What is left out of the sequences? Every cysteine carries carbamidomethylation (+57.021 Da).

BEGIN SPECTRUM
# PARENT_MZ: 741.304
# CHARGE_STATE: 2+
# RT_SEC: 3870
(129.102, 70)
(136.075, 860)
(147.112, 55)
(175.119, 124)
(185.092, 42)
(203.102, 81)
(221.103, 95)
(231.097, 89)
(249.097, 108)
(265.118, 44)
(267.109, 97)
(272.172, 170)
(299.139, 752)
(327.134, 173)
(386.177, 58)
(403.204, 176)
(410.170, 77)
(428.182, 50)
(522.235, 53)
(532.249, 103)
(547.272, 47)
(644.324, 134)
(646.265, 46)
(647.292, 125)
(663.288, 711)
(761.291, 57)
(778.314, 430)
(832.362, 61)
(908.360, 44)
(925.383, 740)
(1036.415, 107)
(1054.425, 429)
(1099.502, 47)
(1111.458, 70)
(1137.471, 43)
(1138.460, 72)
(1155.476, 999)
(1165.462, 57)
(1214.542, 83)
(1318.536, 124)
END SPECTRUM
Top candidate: YYTEFDMENNR (99%)
Mods: none
Theoretical neutral mass: 1480.5929 Da
Backbone bonds with an ion: 9 of 10
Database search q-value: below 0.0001
Measured neutral mass: 1480.593 Da
Stretches of unproven order: none
Ion assignments: 1155.48: y(9), 136.08: imm. Y, 299.14: a(2), 925.38: y(7), 663.29: y(5), 778.31: y(6), 1054.43: y(8), 403.20: y(3), 327.13: b(2), 175.12: y(1), 1318.54: y(10), 1036.42: y(8)-H2O, 532.25: y(4), 231.10: internal-TE, 203.10: internal-TE-CO, 410.17: b(3)-H2O, 386.18: y(3)-NH3, 761.29: y(6)-NH3, 428.18: b(3), 646.27: y(5)-NH3, 908.36: y(7)-NH3, 265.12: internal-YT, 1137.47: y(9)-H2O

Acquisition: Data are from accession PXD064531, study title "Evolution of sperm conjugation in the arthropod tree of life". The study traces how sperm conjugation evolved across arthropods and uses comparative proteomics of spermatostyles (sperm conjugate structures) from true bugs to test for molecular convergence with beetles. Spermatostyles pooled from several males were prepared in two replicate samples per species, each split into four gel slices. Recorded for this sample: organism: Cuerna striata; material: spermatostyles (pooled from several males); extract: SDS-PAGE gel slice, in-gel tryptic digest; fraction: gel slice 2. Digestion protease: trypsin. The mass spectrometer was Orbitrap Fusion Lumos.